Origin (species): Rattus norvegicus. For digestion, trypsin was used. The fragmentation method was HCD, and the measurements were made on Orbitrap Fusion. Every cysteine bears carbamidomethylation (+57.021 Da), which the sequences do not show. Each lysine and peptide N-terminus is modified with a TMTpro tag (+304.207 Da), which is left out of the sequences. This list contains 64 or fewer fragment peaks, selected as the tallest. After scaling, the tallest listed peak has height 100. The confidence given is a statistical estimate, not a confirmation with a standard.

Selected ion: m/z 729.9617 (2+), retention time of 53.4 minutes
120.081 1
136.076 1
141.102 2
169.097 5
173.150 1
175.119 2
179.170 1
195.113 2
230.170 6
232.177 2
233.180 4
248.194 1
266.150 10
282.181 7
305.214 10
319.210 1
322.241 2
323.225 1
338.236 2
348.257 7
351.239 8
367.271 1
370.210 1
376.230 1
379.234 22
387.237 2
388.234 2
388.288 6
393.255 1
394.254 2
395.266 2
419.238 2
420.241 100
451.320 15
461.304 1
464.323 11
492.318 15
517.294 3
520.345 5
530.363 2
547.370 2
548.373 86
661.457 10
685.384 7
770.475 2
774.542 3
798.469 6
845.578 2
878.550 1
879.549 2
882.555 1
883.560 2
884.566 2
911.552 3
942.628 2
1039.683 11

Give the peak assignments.
451.32 y1+, 548.37 y2+, 661.46 y3+, 774.54 y4+, 845.58 y5+, 942.63 y6+, 1039.68 y7+, 520.35 y7++, 420.24 b1+, 517.29 b2+, 685.38 b4+, 798.47 b5+, 911.55 b6+, 530.36 y2-H2O+, 770.48 a5+, 883.56 a6+, 141.10 internal-PA-CO, 169.10 internal-PA, 195.11 internal-PP, 266.15 internal-PPA, 282.18 internal-PAL, 379.23 internal-PPAL, 395.27 internal-PALL, 492.32 internal-PPALL, 305.21 tag ion

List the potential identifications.
DPPALLPK
Certainty: very high

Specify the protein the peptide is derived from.
Multiple epidermal growth factor-like domains protein 10 (Megf10, F1MAP4), residues 1035 to 1042.

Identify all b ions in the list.
b1, b2, b4, b5 and b6.